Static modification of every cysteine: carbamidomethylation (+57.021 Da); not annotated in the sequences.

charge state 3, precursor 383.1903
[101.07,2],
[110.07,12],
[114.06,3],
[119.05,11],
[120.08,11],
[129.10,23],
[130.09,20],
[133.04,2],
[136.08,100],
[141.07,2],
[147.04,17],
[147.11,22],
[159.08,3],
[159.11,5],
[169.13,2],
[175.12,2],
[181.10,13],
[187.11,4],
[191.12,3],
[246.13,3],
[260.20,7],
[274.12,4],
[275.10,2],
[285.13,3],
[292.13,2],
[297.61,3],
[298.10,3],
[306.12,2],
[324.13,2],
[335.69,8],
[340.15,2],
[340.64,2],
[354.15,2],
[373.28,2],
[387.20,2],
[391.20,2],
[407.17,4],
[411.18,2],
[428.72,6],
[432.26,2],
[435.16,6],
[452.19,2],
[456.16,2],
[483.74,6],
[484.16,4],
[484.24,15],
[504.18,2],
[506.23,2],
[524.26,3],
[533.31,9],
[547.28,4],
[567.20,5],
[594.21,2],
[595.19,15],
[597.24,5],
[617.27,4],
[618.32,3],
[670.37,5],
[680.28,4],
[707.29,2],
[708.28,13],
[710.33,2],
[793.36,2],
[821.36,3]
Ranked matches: {"YQGEHCLLK": "99%"}
Molecular formula: C50H78N14O15S | Precursor error: -0.1 ppm | Intensity explained: 62% | Source protein: CCA tRNA nucleotidyltransferase 1, mitochondrial (TRNT1, Q96Q11) | Measured neutral mass: 1146.549 Da | Order taken from the database: Y1-Q2, G3-E4
Peaks accounted for:
| m/z | ion |
|---|---|
| 147.11 | y1 |
| 260.20 | y2 |
| 373.28 | y3 |
| 533.31 | y4 |
| 670.37 | y5 |
| 335.69 | y5^2+ |
| 428.72 | y7^2+ |
| 292.13 | b2 |
| 129.10 | y1-H2O |
| 130.09 | y1-NH3 |
| 391.20 | y6-H2O^2+ |
| 483.74 | y8-H2O^2+ |
| 484.24 | y8-NH3^2+ |
| 274.12 | b2-H2O |
| 275.10 | b2-NH3 |
| 597.24 | b5-H2O |
| 298.10 | int HC |
| 306.12 | int GEH-H2O |
| 324.13 | int GEH |
| 387.20 | int CLL |
| 411.18 | int HCL |
| 452.19 | int QGEH |
| 484.16 | int GEHC |
| 524.26 | int HCLL |
| 101.07 | immonium Q |
| 110.07 | immonium H |
| 133.04 | immonium C(cam) |
| 136.08 | immonium Y |

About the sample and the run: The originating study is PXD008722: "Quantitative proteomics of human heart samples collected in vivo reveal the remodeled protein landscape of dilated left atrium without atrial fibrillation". organism=Homo sapiens. Recorded for this sample: material: right atrium biopsy; clinical group: mitral valve regurgitation; fraction: 3. Proteolysis was carried out with trypsin. The measurements used Q Exactive as the mass spectrometer and HCD for fragmentation.